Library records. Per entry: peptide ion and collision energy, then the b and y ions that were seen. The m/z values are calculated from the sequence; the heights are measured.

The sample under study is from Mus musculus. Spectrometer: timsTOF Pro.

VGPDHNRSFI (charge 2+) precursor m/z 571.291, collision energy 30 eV
369.177 593 b4
506.236 737 b5
522.303 999 y4
620.279 220 b6
636.346 372 y5
773.405 474 y6
776.380 262 b7
863.412 102 b8
888.432 576 y7
985.485 279 y8
1010.480 440 b9
1042.506 76 y9

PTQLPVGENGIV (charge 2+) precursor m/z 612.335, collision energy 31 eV
327.166 685 b3
440.250 885 b4
531.277 714 y5
537.303 371 b5
588.299 352 y6
636.372 999 b6
693.393 561 b7
784.420 590 y8
822.436 533 b8
936.479 95 b9
993.500 333 b10

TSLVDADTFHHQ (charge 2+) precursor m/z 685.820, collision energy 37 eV
302.171 280 b3
401.239 215 b4
421.194 569 y3
516.266 162 b5
568.263 371 y4
587.304 147 b6
669.310 454 y5
702.330 118 b7
784.337 416 y6
803.378 165 b8
855.374 362 y7
970.401 999 y8
1069.470 433 y9
1087.505 159 b10

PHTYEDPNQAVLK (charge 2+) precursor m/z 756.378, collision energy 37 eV
336.167 392 b3
359.265 355 y3
430.302 666 y4
499.230 311 b4
628.273 207 b5
743.299 533 b6
769.457 999 y7
884.484 451 y8
1013.526 474 y9
1082.454 148 b9

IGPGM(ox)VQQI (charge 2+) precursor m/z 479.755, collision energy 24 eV
325.187 310 b4
388.219 678 y3
472.222 689 b5
487.287 293 y4
571.291 999 b6
634.323 339 y5
691.344 155 y6
699.349 763 b7
788.397 436 y7
827.408 528 b8
845.419 195 y8